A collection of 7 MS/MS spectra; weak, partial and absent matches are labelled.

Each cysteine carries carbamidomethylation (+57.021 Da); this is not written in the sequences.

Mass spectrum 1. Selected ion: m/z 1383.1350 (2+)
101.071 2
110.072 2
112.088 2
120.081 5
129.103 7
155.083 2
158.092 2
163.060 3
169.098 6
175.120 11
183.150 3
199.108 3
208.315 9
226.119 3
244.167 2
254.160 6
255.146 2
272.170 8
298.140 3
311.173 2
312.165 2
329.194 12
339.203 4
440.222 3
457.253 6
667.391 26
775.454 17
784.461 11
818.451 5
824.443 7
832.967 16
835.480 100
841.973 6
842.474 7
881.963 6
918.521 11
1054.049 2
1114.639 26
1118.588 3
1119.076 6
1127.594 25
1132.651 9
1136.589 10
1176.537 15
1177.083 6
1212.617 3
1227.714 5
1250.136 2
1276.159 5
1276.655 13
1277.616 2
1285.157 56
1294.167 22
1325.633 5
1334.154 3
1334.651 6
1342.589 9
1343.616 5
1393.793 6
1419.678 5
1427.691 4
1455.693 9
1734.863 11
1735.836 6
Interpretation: VTDFPTEDDRPS[Phospho]LPVT[Phospho]PAPIQGPR
Chance of being right: 0.55
Competing matches: VT[Phospho]DFPTEDDRPSLPVT[Phospho]PAPIQGPR [0.40]
Positional isomers that this scan does not fully resolve.
Organism: Neurospora crassa
Peak identities (first sequence):
| m/z | ion |
|---|---|
| 175.120 | y1 |
| 272.170 | y2 |
| 329.194 | y3 |
| 457.253 | y4 |
| 667.391 | y6 |
| 835.480 | y8 |
| 1212.617 | y11 |
| 158.092 | y1-NH3 |
| 254.160 | y2-H2O |
| 255.146 | y2-NH3 |
| 312.165 | y3-NH3 |
| 440.222 | y4-NH3 |
| 818.451 | y8-NH3 |
| 918.521 | y9-H3PO4 |
| 1114.639 | y11-H3PO4 |
| 1227.714 | y12-H3PO4 |
| 824.443 | y15-H3PO4++ |
| 881.963 | y16-H3PO4++ |
| 298.140 | b3-H2O |
| 1342.589 | b12-H3PO4 |
| 1334.154 | prec-H3PO4++ |
| 155.083 | GP internal |
| 169.098 | PA internal |
| 199.108 | PT internal |
| 339.203 | PIQ internal |
| 101.071 | imm(Q) |
| 112.088 | imm(R-NH3) |
| 120.081 | imm(F) |
| 1334.651 | prec-H3PO4++ 13C |

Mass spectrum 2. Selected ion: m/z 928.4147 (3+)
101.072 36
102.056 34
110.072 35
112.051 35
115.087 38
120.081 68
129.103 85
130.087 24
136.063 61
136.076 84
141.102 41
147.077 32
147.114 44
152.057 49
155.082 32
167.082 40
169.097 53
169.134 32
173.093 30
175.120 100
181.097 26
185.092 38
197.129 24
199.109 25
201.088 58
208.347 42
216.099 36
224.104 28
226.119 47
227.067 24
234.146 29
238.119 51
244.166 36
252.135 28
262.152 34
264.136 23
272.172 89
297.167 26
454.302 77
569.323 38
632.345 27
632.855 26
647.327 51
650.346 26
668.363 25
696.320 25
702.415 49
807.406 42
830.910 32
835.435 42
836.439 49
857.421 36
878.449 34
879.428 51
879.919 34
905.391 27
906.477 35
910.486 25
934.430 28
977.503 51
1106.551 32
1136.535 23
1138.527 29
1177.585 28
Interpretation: S[Phospho]GRASKPST[Phospho]PATGTFAEAANATTTTAR
Chance of being right: 0.35
Competing matches: SGRAS[Phospho]KPST[Phospho]PATGTFAEAANATTTTAR [0.15]; S[Phospho]GRASKPS[Phospho]TPATGTFAEAANATTTTAR [0.15]; SGRAS[Phospho]KPS[Phospho]TPATGTFAEAANATTTTAR [0.05]; none of these [0.30]
Positional isomers that this scan does not fully resolve.
Peak identities (first sequence):
| m/z | ion |
|---|---|
| 175.120 | y1 |
| 650.346 | y6 |
| 835.435 | y8 |
| 906.477 | y9 |
| 977.503 | y10 |
| 1106.551 | y11 |
| 1177.585 | y12 |
| 632.345 | y6-H2O |
| 569.323 | b6-H3PO4 |
| 934.430 | b9-H3PO4 |
| 102.056 | imm(E) |
| 120.081 | imm(F) |

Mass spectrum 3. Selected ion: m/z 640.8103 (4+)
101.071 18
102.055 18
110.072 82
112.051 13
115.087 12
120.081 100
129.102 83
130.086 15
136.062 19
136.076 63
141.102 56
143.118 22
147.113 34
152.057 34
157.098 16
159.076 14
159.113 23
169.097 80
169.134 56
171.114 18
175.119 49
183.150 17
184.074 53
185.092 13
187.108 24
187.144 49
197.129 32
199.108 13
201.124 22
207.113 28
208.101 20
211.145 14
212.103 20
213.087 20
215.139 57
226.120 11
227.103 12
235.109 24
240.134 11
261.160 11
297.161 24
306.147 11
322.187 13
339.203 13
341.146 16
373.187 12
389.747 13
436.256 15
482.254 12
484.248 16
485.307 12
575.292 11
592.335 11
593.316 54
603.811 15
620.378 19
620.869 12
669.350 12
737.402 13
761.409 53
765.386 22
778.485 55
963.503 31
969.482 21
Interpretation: APVSAS[Phospho]PLLPRSPAAHS[Phospho]PAPPHSR
Chance of being right: 0.45
Competing matches: APVSASPLLPRS[Phospho]PAAHS[Phospho]PAPPHSR [0.30]; APVS[Phospho]ASPLLPRSPAAHS[Phospho]PAPPHSR [0.10]
Positional isomers that this scan does not fully resolve.
Organism: Neurospora crassa
Peak identities (first sequence):
| m/z | ion |
|---|---|
| 175.119 | y1 |
| 593.316 | y5 |
| 297.161 | y5++ |
| 761.409 | y7 |
| 169.097 | b2 |
| 484.248 | y9-H3PO4++ |
| 603.811 | y12-H3PO4++ |
| 141.102 | a2 |
| 240.134 | PAA internal |
| 110.072 | imm(H) |

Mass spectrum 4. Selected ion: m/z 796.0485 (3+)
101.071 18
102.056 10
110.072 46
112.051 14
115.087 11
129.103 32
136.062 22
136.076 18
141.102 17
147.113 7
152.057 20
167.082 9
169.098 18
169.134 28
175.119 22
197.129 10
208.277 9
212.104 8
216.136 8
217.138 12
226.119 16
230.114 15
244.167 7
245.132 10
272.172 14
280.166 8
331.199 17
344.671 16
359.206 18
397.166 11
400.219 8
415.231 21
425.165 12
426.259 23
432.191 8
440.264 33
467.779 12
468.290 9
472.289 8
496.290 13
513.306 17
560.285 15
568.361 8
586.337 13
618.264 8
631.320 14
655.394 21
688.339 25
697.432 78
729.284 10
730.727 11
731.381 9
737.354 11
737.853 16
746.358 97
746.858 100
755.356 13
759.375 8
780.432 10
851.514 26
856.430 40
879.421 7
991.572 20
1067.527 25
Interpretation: [Gln->pyro-Glu]-QPS[Phospho]PGKAPETQLGT[Phospho]PVSKPAPR
Chance of being right: 0.99
Elemental formula: C98H162N28O37P2 | Monoisotopic mass: 2385.1131 Da | Explained intensity: 26% | Organism: Neurospora crassa
Peak identities:
| m/z | ion |
|---|---|
| 175.119 | y1 |
| 272.172 | y2 |
| 440.264 | y4 |
| 568.361 | y5 |
| 655.394 | y6 |
| 851.514 | y8 |
| 426.259 | y8++ |
| 467.779 | y9-H3PO4++ |
| 991.572 | y10-H3PO4 |
| 496.290 | y10-H3PO4++ |
| 780.432 | y15-H3PO4++ |
| 856.430 | y16-NH3++ |
| 432.191 | b5-H3PO4 |
| 560.285 | b6-H3PO4 |
| 631.320 | b7-H3PO4 |
| 400.219 | TQLG internal |
| 618.264 | PS[Phospho]PGKA internal |
| 101.071 | imm(Q) |
| 102.056 | imm(E) |

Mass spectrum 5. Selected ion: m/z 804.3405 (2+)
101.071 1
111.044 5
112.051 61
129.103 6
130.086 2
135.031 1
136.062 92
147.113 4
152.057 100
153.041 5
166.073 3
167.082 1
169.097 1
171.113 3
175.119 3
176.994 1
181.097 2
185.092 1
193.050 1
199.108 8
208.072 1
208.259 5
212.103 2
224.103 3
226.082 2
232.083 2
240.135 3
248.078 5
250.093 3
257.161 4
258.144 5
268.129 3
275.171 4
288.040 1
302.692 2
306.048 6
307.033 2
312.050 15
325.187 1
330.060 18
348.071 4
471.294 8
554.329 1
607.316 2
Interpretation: TPS[Phospho]PTTYQT[Phospho]PVQK
Chance of being right: 0.75
Competing matches: T[Phospho]PSPTTYQT[Phospho]PVQK [0.10]; none of these [0.15]
Positional isomers that this scan does not fully resolve.
Organism: Neurospora crassa
Peak identities (first sequence):
| m/z | ion |
|---|---|
| 147.113 | y1 |
| 275.171 | y2 |
| 471.294 | y4 |
| 199.108 | b2 |
| 129.103 | y1-H2O |
| 130.086 | y1-NH3 |
| 257.161 | y2-H2O |
| 258.144 | y2-NH3 |
| 554.329 | y5-H3PO4 |
| 181.097 | b2-H2O |
| 268.129 | b3-H3PO4 |
| 171.113 | a2 |
| 101.071 | imm(Q) |

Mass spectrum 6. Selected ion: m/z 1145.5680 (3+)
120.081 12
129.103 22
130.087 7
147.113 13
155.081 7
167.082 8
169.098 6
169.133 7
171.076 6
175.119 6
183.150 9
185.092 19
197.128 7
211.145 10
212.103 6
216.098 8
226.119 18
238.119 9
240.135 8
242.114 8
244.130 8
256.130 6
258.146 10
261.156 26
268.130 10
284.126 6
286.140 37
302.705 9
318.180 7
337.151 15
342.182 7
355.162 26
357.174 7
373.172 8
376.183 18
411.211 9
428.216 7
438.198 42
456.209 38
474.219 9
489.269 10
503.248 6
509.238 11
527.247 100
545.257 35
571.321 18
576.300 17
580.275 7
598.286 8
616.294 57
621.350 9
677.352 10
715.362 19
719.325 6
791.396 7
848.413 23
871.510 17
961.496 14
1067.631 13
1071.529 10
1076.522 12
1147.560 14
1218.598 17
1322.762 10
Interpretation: VKESTSS[Phospho]PSAYPGSSPLAATNPSAPVPIMLVGNK
Chance of being right: 0.20
Competing matches: VKESTS[Phospho]SPSAYPGSSPLAATNPSAPVPIMLVGNK [0.05]; VKESTSSPSAY[Phospho]PGSSPLAATNPSAPVPIMLVGNK [0.05]; VKES[Phospho]TSSPSAYPGSSPLAATNPSAPVPIMLVGNK [0.05]; none of these [0.65]
Positional isomers that this scan does not fully resolve.
Peak identities (first sequence):
| m/z | ion |
|---|---|
| 147.113 | y1 |
| 261.156 | y2 |
| 318.180 | y3 |
| 871.510 | y8 |
| 1067.631 | y10 |
| 1322.762 | y13 |
| 129.103 | y1-H2O |
| 130.087 | y1-NH3 |
| 244.130 | y2-NH3 |
| 211.145 | b2-NH3 |

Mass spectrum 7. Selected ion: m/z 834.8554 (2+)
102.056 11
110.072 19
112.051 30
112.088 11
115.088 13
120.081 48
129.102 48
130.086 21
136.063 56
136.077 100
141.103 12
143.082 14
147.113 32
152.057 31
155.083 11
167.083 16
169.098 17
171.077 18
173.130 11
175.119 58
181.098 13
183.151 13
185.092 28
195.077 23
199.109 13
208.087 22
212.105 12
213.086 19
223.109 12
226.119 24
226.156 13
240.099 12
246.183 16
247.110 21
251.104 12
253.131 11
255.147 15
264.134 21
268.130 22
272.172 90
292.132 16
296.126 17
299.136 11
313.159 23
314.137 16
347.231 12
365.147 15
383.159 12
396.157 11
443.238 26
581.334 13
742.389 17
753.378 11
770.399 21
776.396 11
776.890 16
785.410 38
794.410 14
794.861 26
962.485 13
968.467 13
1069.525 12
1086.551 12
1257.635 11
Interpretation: [Acetyl]-TS[Phospho]TSTTTNGDSFTVK
Chance of being right: 0.40
Competing matches: [Acetyl]-TST[Phospho]STTTNGDSFTVK [0.25]; [Acetyl]-T[Phospho]STSTTTNGDSFTVK [0.15]; [Acetyl]-TSTS[Phospho]TTTNGDSFTVK [0.10]
Positional isomers that this scan does not fully resolve.
Organism: Neurospora crassa
Peak identities (first sequence):
| m/z | ion |
|---|---|
| 147.113 | y1 |
| 246.183 | y2 |
| 347.231 | y3 |
| 581.334 | y5 |
| 753.378 | y7 |
| 968.467 | y9 |
| 1069.525 | y10 |
| 129.102 | y1-H2O |
| 130.086 | y1-NH3 |
| 213.086 | b2-H3PO4 |
| 314.137 | b3-H3PO4 |
| 120.081 | imm(F) |

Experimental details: Taxon: Neurospora crassa. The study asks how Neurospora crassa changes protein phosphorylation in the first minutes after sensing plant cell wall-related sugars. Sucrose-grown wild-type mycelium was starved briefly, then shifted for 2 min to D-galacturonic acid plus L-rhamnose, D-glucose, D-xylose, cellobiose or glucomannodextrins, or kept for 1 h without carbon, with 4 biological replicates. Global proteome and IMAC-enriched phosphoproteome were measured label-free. Digestion was done with trypsin. Recorded on Q Exactive.